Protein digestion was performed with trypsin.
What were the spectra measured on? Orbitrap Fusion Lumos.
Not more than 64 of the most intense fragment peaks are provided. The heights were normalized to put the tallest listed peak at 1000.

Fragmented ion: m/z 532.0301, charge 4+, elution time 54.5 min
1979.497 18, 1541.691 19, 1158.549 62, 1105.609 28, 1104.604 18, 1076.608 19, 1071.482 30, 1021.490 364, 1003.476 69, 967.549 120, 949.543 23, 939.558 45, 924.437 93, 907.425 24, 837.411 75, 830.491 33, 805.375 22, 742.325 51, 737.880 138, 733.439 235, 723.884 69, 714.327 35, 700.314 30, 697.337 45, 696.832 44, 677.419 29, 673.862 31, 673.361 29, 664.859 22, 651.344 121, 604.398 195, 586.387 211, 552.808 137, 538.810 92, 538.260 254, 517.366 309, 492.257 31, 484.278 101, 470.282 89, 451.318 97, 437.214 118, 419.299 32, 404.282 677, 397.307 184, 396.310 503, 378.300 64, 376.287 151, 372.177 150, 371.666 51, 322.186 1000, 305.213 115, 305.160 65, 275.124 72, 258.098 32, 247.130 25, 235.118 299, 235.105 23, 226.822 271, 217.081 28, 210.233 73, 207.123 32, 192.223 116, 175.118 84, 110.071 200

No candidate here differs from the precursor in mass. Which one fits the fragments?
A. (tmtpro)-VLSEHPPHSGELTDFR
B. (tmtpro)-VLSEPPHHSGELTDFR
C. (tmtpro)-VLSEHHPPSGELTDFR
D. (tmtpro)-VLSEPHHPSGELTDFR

Option D.

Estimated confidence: 0.99
Matched peaks:
y2: 322.186
b1: 404.282
y9: 1021.490
b2: 517.366
PH internal: 235.118
y4: 538.260
b4: 733.439
b3-H2O: 586.387
imm H: 110.071
b3: 604.398
a1: 376.287
PHH internal: 372.177
b11++: 737.880
b7++: 552.808
y5: 651.344
b6: 967.549
y3: 437.214
cleaved tag: 305.213
b6++: 484.278
y8: 924.437
y1: 175.118
y7: 837.411
HH internal: 275.124
y9-H2O: 1003.476
y2-NH3: 305.160
y10: 1158.549
y12++ isotope: 697.337
a6: 939.558
y12++: 696.832
b5: 830.491
PH-CO internal: 207.123
b10++ isotope: 673.862
b11+++: 492.257
b10++: 673.361
SE internal: 217.081
HH-CO internal: 247.130
b6-H2O: 949.543
a7: 1076.608
b7: 1104.604